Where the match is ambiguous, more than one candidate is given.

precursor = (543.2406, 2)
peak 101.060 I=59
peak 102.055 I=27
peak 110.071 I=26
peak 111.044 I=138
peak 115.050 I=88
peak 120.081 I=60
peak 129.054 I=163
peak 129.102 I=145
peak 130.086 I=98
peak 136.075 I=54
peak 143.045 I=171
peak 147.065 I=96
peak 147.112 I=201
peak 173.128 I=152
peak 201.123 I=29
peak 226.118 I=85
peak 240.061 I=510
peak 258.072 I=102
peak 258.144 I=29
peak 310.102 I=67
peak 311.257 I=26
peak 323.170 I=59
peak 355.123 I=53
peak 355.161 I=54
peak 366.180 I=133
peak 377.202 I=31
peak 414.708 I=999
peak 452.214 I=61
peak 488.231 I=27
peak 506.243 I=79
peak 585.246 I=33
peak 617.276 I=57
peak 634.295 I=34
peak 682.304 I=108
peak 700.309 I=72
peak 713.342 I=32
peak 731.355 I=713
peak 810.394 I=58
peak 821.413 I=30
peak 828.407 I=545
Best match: (fo)-NDPPQETEK
Estimated probability: 90%
Modifications: formylation on the N-terminus
Elemental formula: C44H68N12O20
Calculated monoisotopic mass: 1084.4673 Da
Precursor mass error: -0.6 ppm
Cleavages seen: 6 of 8
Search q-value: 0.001
Fragment assignments: [(147.11, "y1"), (377.20, "y3"), (506.24, "y4"), (731.36, "y6"), (366.18, "y6²⁺"), (828.41, "y7"), (414.71, "y7²⁺"), (143.05, "b1"), (258.07, "b2"), (355.12, "b3"), (129.10, "y1-H2O"), (130.09, "y1-NH3"), (258.14, "y2-H2O"), (488.23, "y4-H2O"), (617.28, "y5-NH3"), (713.34, "y6-H2O"), (810.39, "y7-H2O"), (240.06, "b2-H2O"), (115.05, "a1"), (226.12, "PQ internal"), (323.17, "PPQ internal"), (355.16, "PQE internal"), (452.21, "PPQE internal"), (585.25, "PQETE internal"), (682.30, "PPQETE internal"), (102.06, "imm. E")]

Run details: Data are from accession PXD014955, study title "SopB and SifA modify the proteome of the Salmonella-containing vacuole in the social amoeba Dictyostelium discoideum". Organisms in this study: Dictyostelium discoideum and Salmonella enterica subsp. enterica serovar Typhimurium str. 14028S. Recorded for this sample: fraction: gel slice 6. enzyme=trypsin. Recorded with HCD fragmentation (instrument: Q Exactive).